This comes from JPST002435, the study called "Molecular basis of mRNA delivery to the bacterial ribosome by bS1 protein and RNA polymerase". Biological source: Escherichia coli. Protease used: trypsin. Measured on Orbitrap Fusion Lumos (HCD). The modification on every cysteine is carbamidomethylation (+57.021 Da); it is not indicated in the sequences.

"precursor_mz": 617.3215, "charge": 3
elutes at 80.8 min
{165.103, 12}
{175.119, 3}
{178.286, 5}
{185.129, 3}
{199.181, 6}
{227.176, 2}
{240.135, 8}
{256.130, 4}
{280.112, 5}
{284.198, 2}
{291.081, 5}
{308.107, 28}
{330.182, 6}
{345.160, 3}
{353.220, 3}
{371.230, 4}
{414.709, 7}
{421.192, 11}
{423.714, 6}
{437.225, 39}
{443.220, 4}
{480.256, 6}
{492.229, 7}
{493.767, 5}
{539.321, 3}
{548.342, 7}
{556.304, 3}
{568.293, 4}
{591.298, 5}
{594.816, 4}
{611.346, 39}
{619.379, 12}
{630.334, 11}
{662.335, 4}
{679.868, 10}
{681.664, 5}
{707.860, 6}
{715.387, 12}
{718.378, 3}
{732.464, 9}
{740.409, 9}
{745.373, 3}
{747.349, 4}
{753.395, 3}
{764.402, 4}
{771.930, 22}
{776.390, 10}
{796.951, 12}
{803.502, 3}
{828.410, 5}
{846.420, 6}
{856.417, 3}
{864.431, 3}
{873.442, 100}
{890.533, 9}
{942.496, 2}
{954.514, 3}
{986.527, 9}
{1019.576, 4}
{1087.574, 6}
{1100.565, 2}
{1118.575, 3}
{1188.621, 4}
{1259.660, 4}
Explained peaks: 175.119 y1; 185.129 int LA; 280.112 a2; 284.198 int LAV; 308.107 b2; 345.160 int CLA; 421.192 b3; 437.225 y7++; 443.220 y3; 492.229 b4; 493.767 y8++; 556.304 y4; 568.293 int PGYLH; 591.298 b5; 594.816 y10++; 630.334 y11++; 662.335 b6; 679.868 y12++; 715.387 y13++; 745.373 b7-H2O; 771.930 y14++; 776.390 y6; 846.420 b8-H2O; 856.417 y7-NH3; 864.431 b8; 873.442 y7; 986.527 y8; 1087.574 y9; 1188.621 y10; 1259.660 y11
Best hit: FCLAVATTLPGYLHMR
Conf.: firm, 99%
Not ruled out: none found
Chemical formula: C84H132N22O21S2 | Mass error: +2.6 ppm | Intensity explained: 60% | Cleavages seen: 12 of 15 | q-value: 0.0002 | Protein match: Uncharacterized metal-dependent hydrolase YcfH (ycfH, P0AFQ9) | Residues: 36-51 | Protein's organism: Escherichia coli | Residues the ladder does not order: F1-C2, G11-Y12, H14-M15
Probably mixed in: EKIFEALESALATATKK (3+), giving 371.230 b3; 548.342 y5; 619.379 y6; 718.378 b6; 732.464 y7; 803.502 y8; 890.533 y9; 1019.576 y10; 1118.575 b10